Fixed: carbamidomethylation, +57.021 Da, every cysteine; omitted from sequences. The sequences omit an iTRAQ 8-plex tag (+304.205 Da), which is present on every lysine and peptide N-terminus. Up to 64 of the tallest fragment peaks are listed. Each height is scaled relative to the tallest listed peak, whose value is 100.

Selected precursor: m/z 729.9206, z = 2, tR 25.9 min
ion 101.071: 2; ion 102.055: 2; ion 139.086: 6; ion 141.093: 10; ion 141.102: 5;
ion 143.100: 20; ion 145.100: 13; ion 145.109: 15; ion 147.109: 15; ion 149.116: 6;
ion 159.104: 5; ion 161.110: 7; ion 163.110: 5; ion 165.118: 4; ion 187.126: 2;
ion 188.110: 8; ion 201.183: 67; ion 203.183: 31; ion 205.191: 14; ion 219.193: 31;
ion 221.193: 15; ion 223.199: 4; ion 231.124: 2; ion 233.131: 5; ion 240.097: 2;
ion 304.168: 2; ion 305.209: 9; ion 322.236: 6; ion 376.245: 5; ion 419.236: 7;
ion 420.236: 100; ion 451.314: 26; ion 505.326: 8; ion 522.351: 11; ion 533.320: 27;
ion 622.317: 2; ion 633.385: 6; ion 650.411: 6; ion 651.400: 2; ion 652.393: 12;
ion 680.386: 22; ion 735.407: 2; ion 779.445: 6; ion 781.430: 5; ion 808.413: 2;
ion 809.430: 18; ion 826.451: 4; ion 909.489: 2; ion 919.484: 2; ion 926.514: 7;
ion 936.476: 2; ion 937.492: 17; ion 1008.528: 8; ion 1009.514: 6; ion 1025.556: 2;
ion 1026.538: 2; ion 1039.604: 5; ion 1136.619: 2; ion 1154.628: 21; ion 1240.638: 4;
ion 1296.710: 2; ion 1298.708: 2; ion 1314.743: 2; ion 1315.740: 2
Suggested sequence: DLFEQAK
Confidence: 0.99
Elemental formula: C52[13C]14H107N15[15N]2O19 | Calculated monoisotopic mass: 1457.8340 Da | Error: -5.0 ppm | Intensity explained: 45% | Backbone bonds with an ion: 6 of 6 | Protein: ATP-dependent zinc metalloprotease FtsH (ftsH, B0JL29) | Protein's organism: Microcystis aeruginosa | Neutral mass: 1457.827 Da | Residues the ladder does not order: none
Peak assignments: y1 at 451.314, y2 at 522.351, y3 at 650.411, y4 at 779.445, y5 at 926.514, y6 at 1039.604, b1 at 420.236, b2 at 533.320, b3 at 680.386, b4 at 809.430, b5 at 937.492, b6 at 1008.528, y3-NH3 at 633.385, y5-NH3 at 909.489, b5-H2O at 919.484, a2 at 505.326, a3 at 652.393, a4 at 781.430, immonium Q at 101.071, immonium E at 102.055, intact tag at 305.209

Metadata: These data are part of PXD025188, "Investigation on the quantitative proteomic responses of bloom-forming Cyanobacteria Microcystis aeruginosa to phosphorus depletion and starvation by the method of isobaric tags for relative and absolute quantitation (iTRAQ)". This one is from Microcystis aeruginosa. Sample details: strain: FACHB-905; material: cells; medium: BG-11 with varied phosphorus; time: 7 days; mixed conditions: phosphorus 5.4 mg/L (2 replicates), 0.054 mg/L (3 replicates), 0 mg/L (3 replicates); fraction: SCX fraction 8. The protease here was trypsin. Setup: Q Exactive HF, HCD.